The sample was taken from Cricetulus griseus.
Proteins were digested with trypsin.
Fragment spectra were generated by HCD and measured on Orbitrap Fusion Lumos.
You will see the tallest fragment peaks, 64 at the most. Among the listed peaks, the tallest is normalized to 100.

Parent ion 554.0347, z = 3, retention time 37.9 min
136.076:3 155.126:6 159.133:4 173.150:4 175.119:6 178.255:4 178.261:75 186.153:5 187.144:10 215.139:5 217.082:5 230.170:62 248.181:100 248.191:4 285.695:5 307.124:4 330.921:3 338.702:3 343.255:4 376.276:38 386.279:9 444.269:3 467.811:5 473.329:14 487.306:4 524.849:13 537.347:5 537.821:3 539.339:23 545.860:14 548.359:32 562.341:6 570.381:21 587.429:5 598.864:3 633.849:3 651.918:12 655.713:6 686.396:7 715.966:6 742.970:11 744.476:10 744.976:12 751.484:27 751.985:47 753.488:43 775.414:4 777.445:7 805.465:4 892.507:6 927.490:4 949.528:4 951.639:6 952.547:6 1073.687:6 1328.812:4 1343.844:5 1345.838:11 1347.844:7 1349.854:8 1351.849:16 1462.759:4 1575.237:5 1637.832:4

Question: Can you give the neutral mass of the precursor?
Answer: The m/z less the proton mass (1.00728), all multiplied by 3, is 1659.082 Da.

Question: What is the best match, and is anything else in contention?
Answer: {"[+229.1629]-K[+229.1629]LAYRPPK[+229.1629]": 0.99}

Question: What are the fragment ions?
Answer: 376.276 = y1, 473.329 = y2, 570.381 = y3, 285.695 = y3++, 587.429 = b1, 386.279 = b3++, 467.811 = b4++, 545.860 = b5++, 548.359 = parent-NH3+++, 136.076 = imm Y, 230.170 = cleaved tag

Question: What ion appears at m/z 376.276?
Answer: m/z 376.276 is assigned as y1, that is, the last residue (K), charge 1+.

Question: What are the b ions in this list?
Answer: b1, b3, b4 and b5.